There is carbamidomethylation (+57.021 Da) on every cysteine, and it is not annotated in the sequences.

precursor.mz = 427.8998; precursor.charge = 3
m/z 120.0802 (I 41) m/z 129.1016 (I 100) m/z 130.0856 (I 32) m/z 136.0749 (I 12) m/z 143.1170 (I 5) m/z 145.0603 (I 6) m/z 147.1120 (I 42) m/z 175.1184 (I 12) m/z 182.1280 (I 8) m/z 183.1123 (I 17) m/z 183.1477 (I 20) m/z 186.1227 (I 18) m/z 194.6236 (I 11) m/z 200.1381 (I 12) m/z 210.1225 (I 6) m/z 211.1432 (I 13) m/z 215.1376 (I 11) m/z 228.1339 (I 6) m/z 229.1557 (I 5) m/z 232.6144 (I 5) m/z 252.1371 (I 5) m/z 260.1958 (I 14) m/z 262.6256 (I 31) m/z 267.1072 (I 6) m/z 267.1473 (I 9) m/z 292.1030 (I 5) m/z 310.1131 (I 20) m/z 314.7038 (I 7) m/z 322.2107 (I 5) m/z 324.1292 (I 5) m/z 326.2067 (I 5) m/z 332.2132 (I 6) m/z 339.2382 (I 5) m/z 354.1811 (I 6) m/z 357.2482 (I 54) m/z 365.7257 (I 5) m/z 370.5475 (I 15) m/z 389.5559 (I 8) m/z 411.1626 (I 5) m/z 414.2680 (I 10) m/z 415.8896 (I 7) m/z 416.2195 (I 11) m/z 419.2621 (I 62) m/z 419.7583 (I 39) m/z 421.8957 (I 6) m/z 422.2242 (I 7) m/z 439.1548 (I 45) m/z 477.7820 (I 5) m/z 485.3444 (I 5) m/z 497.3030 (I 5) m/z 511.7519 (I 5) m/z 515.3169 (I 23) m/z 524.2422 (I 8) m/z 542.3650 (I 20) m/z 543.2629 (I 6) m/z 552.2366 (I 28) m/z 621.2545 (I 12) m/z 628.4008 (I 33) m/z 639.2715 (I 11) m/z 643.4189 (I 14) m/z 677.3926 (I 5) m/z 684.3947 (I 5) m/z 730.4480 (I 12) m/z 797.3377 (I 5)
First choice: DGHEISTGKPLK
Estimated confidence: very strong
Lower-ranked matches: none
PTMs: none | Formula: C55H92N16O19 | Error: +4.0 ppm | Matched intensity: 51%
Peak assignments:
129.10,y1-H2O
130.09,y1-NH3
145.06,a2
147.11,y1
260.20,y2
292.10,b3-H2O
310.11,b3
322.21,y6 2+
324.13,int. GHE
339.24,y3-H2O
357.25,y3
365.73,y7 2+
370.55,y10 3+
389.56,y11 3+
411.16,a4
421.90,p-H2O 3+
422.22,p-NH3 3+
439.15,b4
477.78,y9-H2O 2+
485.34,y4
511.75,b10 2+
524.24,a5
542.37,y5
552.24,b5
621.25,b6-H2O
639.27,b6
643.42,y6
730.45,y7
797.34,b8

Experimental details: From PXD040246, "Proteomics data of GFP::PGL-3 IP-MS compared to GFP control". Material from Caenorhabditis elegans was analysed. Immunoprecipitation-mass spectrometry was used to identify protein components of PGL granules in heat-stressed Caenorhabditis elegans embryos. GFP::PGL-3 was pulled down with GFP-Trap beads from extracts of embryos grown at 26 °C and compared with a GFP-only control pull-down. Conditions of this sample: material: embryos; treatment: heat stress (26 °C); extract: GFP-Trap immunoprecipitation. The proteins underwent trypsin digestion. Instrument: Orbitrap Exploris 480; fragmentation: HCD.